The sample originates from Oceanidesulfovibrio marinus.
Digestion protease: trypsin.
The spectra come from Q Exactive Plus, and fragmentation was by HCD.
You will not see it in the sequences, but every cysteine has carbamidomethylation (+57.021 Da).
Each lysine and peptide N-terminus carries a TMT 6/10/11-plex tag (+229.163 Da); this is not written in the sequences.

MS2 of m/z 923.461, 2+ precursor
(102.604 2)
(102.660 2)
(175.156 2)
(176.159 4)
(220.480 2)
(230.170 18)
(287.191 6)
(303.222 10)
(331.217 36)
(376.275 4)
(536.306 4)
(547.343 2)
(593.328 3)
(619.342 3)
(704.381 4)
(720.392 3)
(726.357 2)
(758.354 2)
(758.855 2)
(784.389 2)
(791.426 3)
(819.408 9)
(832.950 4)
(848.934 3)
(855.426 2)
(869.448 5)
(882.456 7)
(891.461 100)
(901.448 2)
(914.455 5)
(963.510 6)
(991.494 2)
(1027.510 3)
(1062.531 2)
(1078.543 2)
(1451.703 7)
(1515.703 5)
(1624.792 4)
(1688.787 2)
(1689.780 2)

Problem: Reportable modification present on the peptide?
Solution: Yes, it bears oxidation on M10.

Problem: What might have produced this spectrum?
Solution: TPFEDTAATM(ox)CK (0.99)

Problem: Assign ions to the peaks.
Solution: 891.461 is precursor-CH4SO²⁺ | 331.217 is b_1 | 230.170 is intact tag | 303.222 is a_1 | 819.408 is b_5 | 1451.703 is y_11-CH4SO | 963.510 is y_7-CH4SO | 1515.703 is y_11 | 914.455 is precursor-H2O²⁺ | 536.306 is y_2 | 376.275 is y_1 | 704.381 is b_4 | 720.392 is y_4-CH4SO | 1027.510 is y_7 | 619.342 is y_3-CH4SO | 791.426 is y_5-CH4SO | 758.855 is y_11²⁺ 13C | 726.357 is y_11-CH4SO²⁺ | 855.426 is y_5 | 1078.543 is y_8-CH4SO | 758.354 is y_11²⁺ | 1062.531 is b_8 | 991.494 is b_7 | 784.389 is y_4 | 547.343 is a_3

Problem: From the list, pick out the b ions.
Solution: b1, b4, b5, b7 and b8.

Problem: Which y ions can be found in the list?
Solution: y1, y2, y4, y5, y7 and y11.